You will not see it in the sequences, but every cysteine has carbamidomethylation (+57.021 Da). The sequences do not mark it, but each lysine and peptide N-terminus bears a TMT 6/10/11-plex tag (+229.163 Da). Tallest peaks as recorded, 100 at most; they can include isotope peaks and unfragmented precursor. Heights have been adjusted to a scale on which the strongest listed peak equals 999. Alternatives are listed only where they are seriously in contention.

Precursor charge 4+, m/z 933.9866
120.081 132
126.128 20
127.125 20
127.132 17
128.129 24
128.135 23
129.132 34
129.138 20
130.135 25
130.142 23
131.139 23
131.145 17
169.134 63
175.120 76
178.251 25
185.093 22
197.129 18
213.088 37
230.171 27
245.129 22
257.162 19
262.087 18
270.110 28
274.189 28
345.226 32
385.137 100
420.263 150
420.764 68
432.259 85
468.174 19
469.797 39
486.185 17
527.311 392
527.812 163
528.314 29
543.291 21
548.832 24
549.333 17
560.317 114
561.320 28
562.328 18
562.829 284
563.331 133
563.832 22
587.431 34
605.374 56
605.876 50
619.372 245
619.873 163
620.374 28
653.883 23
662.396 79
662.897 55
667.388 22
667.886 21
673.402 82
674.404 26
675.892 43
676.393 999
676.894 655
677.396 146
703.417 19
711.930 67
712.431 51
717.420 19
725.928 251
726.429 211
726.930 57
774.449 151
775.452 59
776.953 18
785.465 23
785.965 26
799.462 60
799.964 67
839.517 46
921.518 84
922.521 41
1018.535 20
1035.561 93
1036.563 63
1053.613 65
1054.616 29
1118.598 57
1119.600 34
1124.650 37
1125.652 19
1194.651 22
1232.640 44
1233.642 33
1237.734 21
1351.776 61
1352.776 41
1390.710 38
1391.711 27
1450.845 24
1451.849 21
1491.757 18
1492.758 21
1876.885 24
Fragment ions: 120.081 [imm(F)]; 126.128 [tag reporter]; 127.125 [tag reporter]; 127.132 [tag reporter]; 128.129 [tag reporter]; 128.135 [tag reporter]; 129.132 [tag reporter]; 129.138 [tag reporter]; 130.135 [tag reporter]; 130.142 [tag reporter]; 131.139 [tag reporter]; 131.145 [tag reporter]; 169.134 [int PV-CO]; 175.120 [y1]; 185.093 [int PD-CO]; 197.129 [int PV]; 213.088 [int PD]; 230.171 [intact tag]; 245.129 [int FP]; 257.162 [y2-NH3]; 262.087 [int NM[+15.9949]]; 270.110 [int PDG]; 274.189 [y2]; 345.226 [y3]; 385.137 [int PDGD]; 420.263 [b3 2+]; 420.764 [b3 2+ M+1]; 432.259 [y4]; 469.797 [b4 2+]; 486.185 [int PDGDT]; 527.311 [b5 2+]; 527.812 [b5 2+ M+1]; 528.314 [b5 2+ M+2]; 543.291 [y5-NH3]; 560.317 [y5]; 561.320 [y5 M+1]; 562.328 [y5 M+2]; 562.829 [b6 2+]; 563.331 [b6 2+ M+1]; 563.832 [b6 2+ M+2]; 587.431 [b1]; 619.372 [b7 2+]; 619.873 [b7 2+ M+1]; 620.374 [b7 2+ M+2]; 667.388 [b8-H2O 2+]; 667.886 [b8-H2O 2+ M+1]; 673.402 [y6]; 674.404 [y6 M+1]; 676.393 [b8 2+]; 676.894 [b8 2+ M+1]; 677.396 [b8 2+ M+2]; 717.420 [b9-NH3 2+]; 725.928 [b9 2+]; 726.429 [b9 2+ M+1]; 726.930 [b9 2+ M+2]; 774.449 [y7]; 775.452 [y7 M+1]; 799.462 [b10 2+]; 799.964 [b10 2+ M+1]; 839.517 [b3]; 921.518 [y8]; 922.521 [y8 M+1]; 1018.535 [y9-NH3]; 1035.561 [y9]; 1036.563 [y9 M+1]; 1053.613 [b5]; 1054.616 [b5 M+1]; 1118.598 [y10-CH4SO]; 1119.600 [y10-CH4SO M+1]; 1124.650 [b6]; 1125.652 [b6 M+1]; 1232.640 [y11-CH4SO]; 1233.642 [y11-CH4SO M+1]; 1237.734 [b7]; 1351.776 [b8]; 1352.776 [b8 M+1]; 1390.710 [y13-CH4SO]; 1391.711 [y13-CH4SO M+1]; 1450.845 [b9]; 1451.849 [b9 M+1]; 1491.757 [y14-CH4SO]; 1492.758 [y14-CH4SO M+1]
Top hit: KHDVDALNVFPVPDGDTGTNM[+15.9949]NFTIQSAVR
Estimated confidence: secure, 99%
PTMs: oxidation on M21 | Calculated monoisotopic mass: 3731.8983 Da | Error: +5.1 ppm | Explained intensity: 91% | Backbone bonds with an ion: 18 of 29 | Source protein: Dak phosphatase (Dhaf_3837, B8FS65) | Protein's organism: Desulfitobacterium hafniense | Neutral mass: 3731.917 Da

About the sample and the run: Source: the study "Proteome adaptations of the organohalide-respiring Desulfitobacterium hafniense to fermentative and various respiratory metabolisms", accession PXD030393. The sample derives from Desulfitobacterium hafniense DCB-2. Enzymatic digestion was performed using trypsin. Recorded with HCD fragmentation (instrument: Orbitrap Fusion Lumos).